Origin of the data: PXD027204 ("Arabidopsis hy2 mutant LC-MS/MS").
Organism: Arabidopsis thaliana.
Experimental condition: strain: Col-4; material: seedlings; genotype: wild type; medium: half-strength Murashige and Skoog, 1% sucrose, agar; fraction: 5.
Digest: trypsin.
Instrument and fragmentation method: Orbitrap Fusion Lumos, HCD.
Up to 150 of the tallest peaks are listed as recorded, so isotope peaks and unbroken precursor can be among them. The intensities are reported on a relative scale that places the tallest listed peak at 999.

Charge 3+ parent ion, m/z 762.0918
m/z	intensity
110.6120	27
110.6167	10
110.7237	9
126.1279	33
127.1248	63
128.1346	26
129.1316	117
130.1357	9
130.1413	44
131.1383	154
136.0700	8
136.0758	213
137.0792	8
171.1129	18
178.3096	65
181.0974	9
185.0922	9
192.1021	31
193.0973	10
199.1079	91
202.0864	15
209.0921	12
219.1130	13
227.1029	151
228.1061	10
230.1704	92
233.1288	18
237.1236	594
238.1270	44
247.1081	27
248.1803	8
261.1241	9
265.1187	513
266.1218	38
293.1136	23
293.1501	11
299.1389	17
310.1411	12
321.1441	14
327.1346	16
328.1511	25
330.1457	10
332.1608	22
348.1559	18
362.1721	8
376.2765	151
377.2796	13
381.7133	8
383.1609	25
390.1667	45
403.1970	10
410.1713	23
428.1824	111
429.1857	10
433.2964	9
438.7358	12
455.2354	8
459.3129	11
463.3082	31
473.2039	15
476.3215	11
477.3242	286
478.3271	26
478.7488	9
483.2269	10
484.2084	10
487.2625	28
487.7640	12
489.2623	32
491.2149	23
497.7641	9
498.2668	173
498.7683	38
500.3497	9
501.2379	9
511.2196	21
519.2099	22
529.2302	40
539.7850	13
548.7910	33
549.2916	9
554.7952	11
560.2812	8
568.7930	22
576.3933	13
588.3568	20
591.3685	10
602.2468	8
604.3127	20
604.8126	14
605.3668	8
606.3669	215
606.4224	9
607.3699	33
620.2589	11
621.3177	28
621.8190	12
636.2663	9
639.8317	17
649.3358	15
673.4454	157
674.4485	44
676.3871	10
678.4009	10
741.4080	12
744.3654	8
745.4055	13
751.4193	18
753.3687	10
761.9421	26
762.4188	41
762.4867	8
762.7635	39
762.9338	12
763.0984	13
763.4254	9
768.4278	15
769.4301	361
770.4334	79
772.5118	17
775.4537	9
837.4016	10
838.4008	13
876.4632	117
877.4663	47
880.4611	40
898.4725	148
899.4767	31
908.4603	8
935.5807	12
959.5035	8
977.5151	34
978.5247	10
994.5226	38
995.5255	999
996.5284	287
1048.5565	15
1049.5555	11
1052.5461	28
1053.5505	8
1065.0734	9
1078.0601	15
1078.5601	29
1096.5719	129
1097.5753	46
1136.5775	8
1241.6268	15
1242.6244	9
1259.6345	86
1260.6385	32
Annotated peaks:
- 376.2765: y1 +K(tmt)
- 463.3082: y2 +S
- 576.3933: y3 +L
- 673.4454: y4 +P
- 772.5118: y5 +V
- 935.5807: y6 +Y
- 649.3358: b5
- 876.4632: b7 +LN
- 1136.5775: b9 +PY
- 136.0758: Y immonium
- 230.1704: tag ion
- 126.1279: reporter ion
- 127.1248: reporter ion
- 128.1346: reporter ion
- 129.1316: reporter ion
- 130.1357: reporter ion
- 130.1413: reporter ion
- 131.1383: reporter ion
- 137.0792: Y immonium M+1
- 377.2796: y1 M+1
- 674.4485: y4 M+1
- 877.4663: b7 M+1
Top candidate: (tmt)-SGSSTLNPYAAAYVPLSK(tmt)
Chance of being right: 0.90
PTMs: a TMT 6/10/11-plex tag on the N-terminus and a TMT 6/10/11-plex tag on K18
Molecular formula: C98[13C]8H168N22[15N]2O31
Mass error: +0.8 ppm
Bond coverage: 9 of 17
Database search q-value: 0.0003
Source protein: Polyadenylate-binding protein-interacting protein 6 (CID6, Q6NQH9)
Position in protein: 3-20
Precursor neutral mass: 2283.254 Da